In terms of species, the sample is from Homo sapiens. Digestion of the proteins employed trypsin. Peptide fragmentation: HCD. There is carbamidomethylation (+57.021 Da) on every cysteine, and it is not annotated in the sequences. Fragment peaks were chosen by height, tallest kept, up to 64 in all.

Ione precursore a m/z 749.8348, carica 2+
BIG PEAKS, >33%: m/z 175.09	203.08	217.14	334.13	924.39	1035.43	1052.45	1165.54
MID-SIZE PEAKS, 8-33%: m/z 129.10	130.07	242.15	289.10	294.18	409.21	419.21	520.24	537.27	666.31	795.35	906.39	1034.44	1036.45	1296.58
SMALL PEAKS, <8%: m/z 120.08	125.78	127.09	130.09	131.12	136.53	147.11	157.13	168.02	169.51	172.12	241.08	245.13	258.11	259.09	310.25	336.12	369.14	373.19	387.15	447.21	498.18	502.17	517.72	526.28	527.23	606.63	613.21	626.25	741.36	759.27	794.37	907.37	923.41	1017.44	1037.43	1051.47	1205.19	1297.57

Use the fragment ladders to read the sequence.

For the precursor at m/z 749.8348 in charge state 2+, the neutral mass is 1497.655 Da.

y series read C-terminus first; origin at water plus a proton (19.018):
y1 147.11: +128.09 = K
y2 294.18: +147.07 = F
y3 409.21: +115.03 = possibly D
y4 537.27: +128.06 = Q
y5 666.31: +129.04 = E
y6 795.35: +129.04 = E
y7 924.39: +129.04 = E
y8 1052.45: +128.06 = Q
y9 1165.54: +113.09 = L/I
y10 1296.58: +131.04 = M
Taking the last y ion from MH+ leaves 202.08 = a mass that would fit A + M, or T + T

b fragments, read from the N-terminus, starting with one proton (1.007):
b2 203.08: +202.07 = a mass that would fit A + M, or D + S
b3 334.13: +131.05 = M
b4 447.21: +113.08 = L/I

Putting the steps together: <202.07>MLQEEEQ<115.03>FK. This is not a full sequence. Mass does not tell L from I, so L stands for either.

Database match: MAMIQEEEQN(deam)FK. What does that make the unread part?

MA accounts for the 202.07 gap (calc. 202.078).
N(deam) accounts for the 115.03 gap (calc. 115.027).
Its calculated mass is 1497.648 Da, and the precursor gives 1497.655.

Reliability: very high
Marked peaks: 147.11 [y1]; 294.18 [y2]; 409.21 [y3]; 537.27 [y4]; 666.31 [y5]; 795.35 [y6]; 924.39 [y7]; 1052.45 [y8]; 1165.54 [y9]; 1296.58 [y10]; 203.08 [b2]; 334.13 [b3]; 447.21 [b4]; 129.10 [y1-H2O]; 130.09 [y1-NH3]; 520.24 [y4-NH3]; 906.39 [y7-H2O]; 907.37 [y7-NH3]; 1034.44 [y8-H2O]; 1035.43 [y8-NH3]; 517.72 [y8-H2O++]; 175.09 [a2]; 419.21 [a4]; 217.14 [int. MI-CO]; 241.08 [int. EE-H2O]; 242.15 [int. IQ]; 245.13 [int. MI]; 258.11 [int. QE]; 259.09 [int. EE]; 369.14 [int. QEE-H2O]; 373.19 [int. MIQ]; 387.15 [int. QEE]; 120.08 [immonium F]